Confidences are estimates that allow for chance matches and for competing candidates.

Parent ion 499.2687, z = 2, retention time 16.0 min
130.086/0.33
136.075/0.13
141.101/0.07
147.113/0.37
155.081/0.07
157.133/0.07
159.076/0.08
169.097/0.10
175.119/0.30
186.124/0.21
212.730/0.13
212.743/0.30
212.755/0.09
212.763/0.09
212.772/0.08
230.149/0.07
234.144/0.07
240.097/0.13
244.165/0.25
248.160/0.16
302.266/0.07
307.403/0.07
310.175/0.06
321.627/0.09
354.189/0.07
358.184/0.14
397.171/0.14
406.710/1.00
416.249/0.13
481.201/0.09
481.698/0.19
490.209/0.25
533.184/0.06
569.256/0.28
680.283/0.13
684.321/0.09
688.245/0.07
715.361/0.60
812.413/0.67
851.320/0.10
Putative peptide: GKPPSDTAPK
Estimated confidence: firm, 99%
Mods: none
Intensity explained: 57%
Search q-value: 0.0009
Protein: DNA topoisomerase 2-beta (Top2b, Q64511)
Location: 1484-1493
Taxon: Mus musculus
Measured neutral mass: 996.523 Da
Labelled peaks:
130.086/0.33 y1-NH3
136.075/0.13 ?
141.101/0.07 ?
147.113/0.37 y1
155.081/0.07 ?
157.133/0.07 ?
159.076/0.08 ?
169.097/0.10 b2-NH3
175.119/0.30 ?
186.124/0.21 b2
212.730/0.13 ?
212.743/0.30 ?
212.755/0.09 ?
212.763/0.09 ?
212.772/0.08 ?
230.149/0.07 ?
234.144/0.07 ?
240.097/0.13 ?
244.165/0.25 y2
248.160/0.16 ?
302.266/0.07 ?
307.403/0.07 ?
310.175/0.06 ?
321.627/0.09 ?
354.189/0.07 ?
358.184/0.14 y7^2
397.171/0.14 int(PPSD)
406.710/1.00 y8^2
416.249/0.13 y4
481.201/0.09 ?
481.698/0.19 ?
490.209/0.25 ?
533.184/0.06 ?
569.256/0.28 int(PPSDTA)
680.283/0.13 ?
684.321/0.09 ?
688.245/0.07 ?
715.361/0.60 y7
812.413/0.67 y8
851.320/0.10 ?

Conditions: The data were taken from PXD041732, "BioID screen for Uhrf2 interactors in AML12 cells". The biological source of the sample is Mus musculus. Sample details: strain: AML12; material: hepatocyte cell line cells; genotype: doxycycline-inducible Uhrf2-BioID; treatment: doxycycline + MG-132; dose: doxycycline 10 ug/ml, MG-132 5 uM; medium: DMEM, 10% FBS, 1% penicillin/streptomycin, 50 uM biotin; extract: streptavidin pull-down of biotinylated proteins. Proteolysis was carried out with trypsin. MS used: Q Exactive HF.